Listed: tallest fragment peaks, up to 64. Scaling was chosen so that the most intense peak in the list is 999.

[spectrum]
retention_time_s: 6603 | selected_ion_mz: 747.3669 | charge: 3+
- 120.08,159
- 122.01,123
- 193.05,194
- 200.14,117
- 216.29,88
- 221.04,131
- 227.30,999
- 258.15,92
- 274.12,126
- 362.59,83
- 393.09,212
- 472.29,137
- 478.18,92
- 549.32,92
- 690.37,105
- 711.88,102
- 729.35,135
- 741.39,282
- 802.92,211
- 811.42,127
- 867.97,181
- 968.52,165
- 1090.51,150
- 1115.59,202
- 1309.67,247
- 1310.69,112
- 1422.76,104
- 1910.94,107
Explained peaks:
ion	m/z
y(4)+	472.29
y(7)+ +GPD	741.39
y(9)+ +NL	968.52
y(10)+ +F	1115.59
y(12)+ +GH	1309.67
y(13)+ +I	1422.76
y(13)++	711.88
y(15)++ +QA	811.42
y(16)++ +I	867.97
b(2)+ +C(+45.99)A	221.04
b(4)+ +DG	393.09
y(15)-NH3++	802.92
a(1)+	122.01
a(2)+	193.05
Imm-F	120.08
Proposed peptides:
- C(+45.99)ADGIIQAIGHFNLGPDLSPR (very high)
Chemical formula: C97H154N28O29S2; Monoisotopic mass: 2239.0878 Da; Precursor mass error: -4.0 ppm; Matched intensity: 53%; Bond coverage: 10 of 20; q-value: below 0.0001

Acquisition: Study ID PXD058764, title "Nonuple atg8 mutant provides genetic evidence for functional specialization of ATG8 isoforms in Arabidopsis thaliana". In terms of species, the sample is from Arabidopsis thaliana. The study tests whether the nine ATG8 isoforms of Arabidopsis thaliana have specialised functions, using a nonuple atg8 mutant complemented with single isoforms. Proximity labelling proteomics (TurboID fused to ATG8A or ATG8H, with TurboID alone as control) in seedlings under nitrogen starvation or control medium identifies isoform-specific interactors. Seedlings in ½ MS or nitrogen-free ½ MS overnight, 50 µM biotin 1 h; streptavidin pull-down, on-bead trypsin digestion; nanoLC C18 120 min gradient, Orbitrap Exploris 480 DDA with FAIMS (CV −45/−60/−75 V). Experimental condition: strain: Col-0; material: seedlings, 7-day-old; extract: streptavidin pull-down of biotinylated proteins, on-bead trypsin digest. Protein digestion was performed with trypsin. Acquisition: HCD on Orbitrap Exploris 480.